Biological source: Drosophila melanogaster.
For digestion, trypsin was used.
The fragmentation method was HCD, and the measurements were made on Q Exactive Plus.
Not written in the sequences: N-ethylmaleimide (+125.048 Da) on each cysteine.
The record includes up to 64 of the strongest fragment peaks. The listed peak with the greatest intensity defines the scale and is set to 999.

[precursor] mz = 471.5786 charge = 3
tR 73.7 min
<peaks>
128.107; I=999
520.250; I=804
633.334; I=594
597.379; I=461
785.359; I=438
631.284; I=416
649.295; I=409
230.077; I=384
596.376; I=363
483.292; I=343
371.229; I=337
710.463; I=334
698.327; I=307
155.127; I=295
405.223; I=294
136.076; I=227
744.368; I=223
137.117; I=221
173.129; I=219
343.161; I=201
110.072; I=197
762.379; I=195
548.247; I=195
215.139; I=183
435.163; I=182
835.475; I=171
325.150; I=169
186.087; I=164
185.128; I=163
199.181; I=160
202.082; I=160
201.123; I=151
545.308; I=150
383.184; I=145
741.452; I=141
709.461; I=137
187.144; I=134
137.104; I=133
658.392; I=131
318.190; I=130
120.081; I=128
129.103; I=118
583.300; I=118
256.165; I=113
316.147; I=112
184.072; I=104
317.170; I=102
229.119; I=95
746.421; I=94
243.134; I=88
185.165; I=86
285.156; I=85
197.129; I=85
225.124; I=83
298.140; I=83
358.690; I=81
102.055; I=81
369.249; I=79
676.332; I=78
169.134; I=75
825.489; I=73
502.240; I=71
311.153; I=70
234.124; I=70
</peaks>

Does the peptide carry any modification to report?
Yes, it carries a heavy SILAC label on K12.

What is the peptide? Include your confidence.
* EGEHITILDSYK(+8) - confident

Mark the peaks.
| m/z | ion |
|---|---|
| 155.127 | y1 |
| 318.190 | y2 |
| 405.223 | y3 |
| 520.250 | y4 |
| 633.334 | y5 |
| 317.170 | y5 2+ |
| 746.421 | y6 |
| 137.117 | y1-H2O |
| 502.240 | y4-H2O |
| 435.163 | b4-H2O |
| 548.247 | b5-H2O |
| 649.295 | b6-H2O |
| 325.150 | b6-H2O 2+ |
| 762.379 | b7-H2O |
| 102.055 | a1 |
| 110.072 | imm(H) |
| 136.076 | imm(Y) |

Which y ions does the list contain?
y1, y2, y3, y4, y5 and y6.

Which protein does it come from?
Peptide-N(4)-(N-acetyl-beta-glucosaminyl)asparagine amidase (Pngl, Q7KRR5), residues 496 to 507.

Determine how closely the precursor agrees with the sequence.
Since the calculated m/z is 471.5764, the error works out to +4.6 ppm.